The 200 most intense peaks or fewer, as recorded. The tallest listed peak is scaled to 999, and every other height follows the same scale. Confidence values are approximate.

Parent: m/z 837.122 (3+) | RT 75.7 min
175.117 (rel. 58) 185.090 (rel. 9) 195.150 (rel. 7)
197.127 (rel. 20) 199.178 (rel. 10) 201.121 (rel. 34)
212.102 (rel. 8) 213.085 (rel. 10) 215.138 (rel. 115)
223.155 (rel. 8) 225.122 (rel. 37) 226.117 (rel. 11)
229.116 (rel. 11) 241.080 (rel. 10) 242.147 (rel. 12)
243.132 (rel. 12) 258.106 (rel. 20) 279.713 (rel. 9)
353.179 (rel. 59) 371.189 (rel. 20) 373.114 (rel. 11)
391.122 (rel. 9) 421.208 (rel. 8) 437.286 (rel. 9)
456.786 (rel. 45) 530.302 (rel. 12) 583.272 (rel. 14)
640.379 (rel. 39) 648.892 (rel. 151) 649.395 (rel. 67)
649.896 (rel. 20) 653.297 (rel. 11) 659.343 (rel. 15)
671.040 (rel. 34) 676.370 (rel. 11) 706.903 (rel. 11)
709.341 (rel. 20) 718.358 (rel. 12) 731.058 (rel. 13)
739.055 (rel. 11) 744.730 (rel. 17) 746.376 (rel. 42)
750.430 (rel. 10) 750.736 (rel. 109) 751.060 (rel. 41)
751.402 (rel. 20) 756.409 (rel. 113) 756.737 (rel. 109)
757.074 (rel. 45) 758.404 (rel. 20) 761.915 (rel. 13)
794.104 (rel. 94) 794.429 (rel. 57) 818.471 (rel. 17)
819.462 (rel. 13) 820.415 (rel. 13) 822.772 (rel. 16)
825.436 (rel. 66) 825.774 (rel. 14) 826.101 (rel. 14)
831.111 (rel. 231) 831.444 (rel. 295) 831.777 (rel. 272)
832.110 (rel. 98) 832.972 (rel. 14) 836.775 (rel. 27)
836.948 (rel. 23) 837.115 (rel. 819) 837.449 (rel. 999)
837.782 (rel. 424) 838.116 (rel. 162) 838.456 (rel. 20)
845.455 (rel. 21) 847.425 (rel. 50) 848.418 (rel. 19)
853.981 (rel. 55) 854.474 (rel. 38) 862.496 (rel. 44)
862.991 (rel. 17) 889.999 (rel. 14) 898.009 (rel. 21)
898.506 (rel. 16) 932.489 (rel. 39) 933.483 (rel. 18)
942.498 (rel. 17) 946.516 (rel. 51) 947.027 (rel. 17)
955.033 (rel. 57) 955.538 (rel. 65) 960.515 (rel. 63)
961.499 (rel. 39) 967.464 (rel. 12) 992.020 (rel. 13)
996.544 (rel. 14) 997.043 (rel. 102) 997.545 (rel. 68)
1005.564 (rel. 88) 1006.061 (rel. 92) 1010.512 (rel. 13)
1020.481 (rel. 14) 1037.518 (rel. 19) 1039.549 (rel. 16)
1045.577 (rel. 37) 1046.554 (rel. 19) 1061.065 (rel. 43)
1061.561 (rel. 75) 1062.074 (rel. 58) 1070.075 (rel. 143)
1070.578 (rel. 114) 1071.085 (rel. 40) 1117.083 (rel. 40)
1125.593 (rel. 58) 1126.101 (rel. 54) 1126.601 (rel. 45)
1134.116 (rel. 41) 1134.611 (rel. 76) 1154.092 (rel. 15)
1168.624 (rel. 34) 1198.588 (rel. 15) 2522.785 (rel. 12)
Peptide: ELQETNAALQDVRELLRQQVR
Confidence: confident, 99%
Competing matches: nothing close
Modifications: none
Chemical formula: C105H181N35O36
Explained intensity: 80%
From protein: Cartilage oligomeric matrix protein (COMP, P49747)
Protein positions: 37-57
Species: Homo sapiens
Order not fixed by the main ion series: A8-D11, V12-E14, L15-R17, Q18-V20
Peak labels:
175.117  y1
215.138  a2
225.122  b2-H2O
242.147  int. LQ
243.132  b2
258.106  int. QE
353.179  b3-H2O
371.189  b3
456.786  y7^2
530.302  y4
583.272  b5-H2O
640.379  y10-NH3^2
648.892  y10^2
649.395  y10^2 M+1
649.896  y10^2 M+2
756.409  y19^3
756.737  y19^3 M+1
757.074  y19^3 M+2
761.915  y12-NH3^2
794.104  y20^3
818.471  y13-NH3^2
831.111  precursor-H2O^3
831.444  precursor-H2O^3 M+1
831.777  precursor-H2O^3 M+2
832.110  precursor-H2O^3 M+3
837.115  precursor^3
837.449  precursor^3 M+1
837.782  precursor^3 M+2
838.116  precursor^3 M+3
847.425  b15-NH3^2
853.981  y14-NH3^2
862.496  y14^2
862.991  y14^2 M+1
898.009  y15^2
898.506  y15^2 M+1
946.516  y16-NH3^2
955.033  y16^2
955.538  y16^2 M+1
996.544  y17-H2O^2
997.043  y17-NH3^2
997.545  y17-NH3^2 M+1
1005.564  y17^2
1006.061  y17^2 M+1
1061.065  y18-H2O^2
1061.561  y18-NH3^2
1070.075  y18^2
1070.578  y18^2 M+1
1071.085  y18^2 M+2
1125.593  y19-NH3^2
1126.101  y19-NH3^2 M+1
1126.601  y19-NH3^2 M+2
1134.116  y19^2
1134.611  y19^2 M+1

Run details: The sample was obtained from Homo sapiens. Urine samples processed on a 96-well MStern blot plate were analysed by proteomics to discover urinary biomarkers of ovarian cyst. Recorded for this sample: material: urine; method: MStern blot, Q Exactive, 75 min gradient, DDA. Digest: trypsin. How were the ions fragmented? By HCD.